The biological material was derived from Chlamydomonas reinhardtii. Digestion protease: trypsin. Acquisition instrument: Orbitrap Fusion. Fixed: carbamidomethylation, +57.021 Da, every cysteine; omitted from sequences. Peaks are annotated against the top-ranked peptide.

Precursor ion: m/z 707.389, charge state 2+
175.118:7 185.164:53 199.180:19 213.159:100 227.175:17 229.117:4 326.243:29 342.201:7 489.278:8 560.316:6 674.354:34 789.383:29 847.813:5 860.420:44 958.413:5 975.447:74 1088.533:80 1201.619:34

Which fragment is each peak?
175.118 [y1 +R]; 489.278 [y5]; 560.316 [y6 +A]; 674.354 [y7 +N]; 789.383 [y8 +D]; 860.420 [y9 +A]; 975.447 [y10 +D]; 1088.533 [y11 +L]; 1201.619 [y12 +I]; 213.159 [b2 +VL]; 326.243 [b3 +I]; 958.413 [y10-NH3]; 185.164 [a2]; 199.180 [internal LI-CO]; 227.175 [internal LI]; 229.117 [internal LD]; 342.201 [internal ILD]

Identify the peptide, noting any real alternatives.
{"VLILDADNAGSAVR": "99%"}

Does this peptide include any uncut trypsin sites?
No site was missed.

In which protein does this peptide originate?
Uncharacterized protein (CHLRE_17g706600v5, A0A2K3CPA4), residues 18 to 31.

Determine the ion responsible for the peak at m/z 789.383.
The signal at m/z 789.383 corresponds to y8, namely the last 8 residues (DNAGSAVR), charge 1+.

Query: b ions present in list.
b2 and b3.